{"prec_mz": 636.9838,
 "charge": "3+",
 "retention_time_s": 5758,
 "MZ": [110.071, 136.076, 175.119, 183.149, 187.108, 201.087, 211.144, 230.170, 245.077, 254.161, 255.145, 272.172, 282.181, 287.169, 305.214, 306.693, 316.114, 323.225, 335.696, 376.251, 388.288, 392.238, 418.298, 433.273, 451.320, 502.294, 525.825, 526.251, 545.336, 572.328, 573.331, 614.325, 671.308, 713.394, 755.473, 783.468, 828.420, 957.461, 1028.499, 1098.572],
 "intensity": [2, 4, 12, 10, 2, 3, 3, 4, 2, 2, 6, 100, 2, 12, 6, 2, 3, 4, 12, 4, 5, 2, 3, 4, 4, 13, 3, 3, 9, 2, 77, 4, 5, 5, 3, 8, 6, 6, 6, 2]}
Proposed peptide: [TMTpro]-AGS[Phospho]APLAEDVQVDPR (secure)
Modifications: a TMTpro tag on the N-terminus and phosphorylation on S3
Mass error: -1.0 ppm
Intensity explained: 80%
Bond coverage: 10 of 14
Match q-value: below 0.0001
From protein: Mitogen-activated protein kinase 4 (MAPK4, P31152)
Position in protein: 384-398
Measured neutral mass: 1907.930 Da
Residues the ladder does not order: S3-A4, P5-L6, Q11-D13
Peaks accounted for: 175.119 y1, 272.172 y2, 614.325 y5, 713.394 y6, 828.420 y7, 957.461 y8, 1028.499 y9, 376.251 b1, 433.273 b2, 671.308 b4, 254.161 y2-H2O, 255.145 y2-NH3, 502.294 b3-H3PO4, 573.331 b4-H3PO4, 783.468 b6-H3PO4, 1098.572 b9-H3PO4, 183.149 internal PL-CO, 201.087 internal AE, 211.144 internal PL, 245.077 internal ED, 282.181 internal APL, 316.114 internal AED, 526.251 internal PLAED, 305.214 intact tag

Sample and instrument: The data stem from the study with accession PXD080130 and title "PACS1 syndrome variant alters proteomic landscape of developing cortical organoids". Sampled organism(s): Homo sapiens. Experimental condition: material: cortical organoids. Cleavage enzyme: trypsin. The mass spectrometer used was Orbitrap Fusion Lumos, with HCD as the fragmentation method.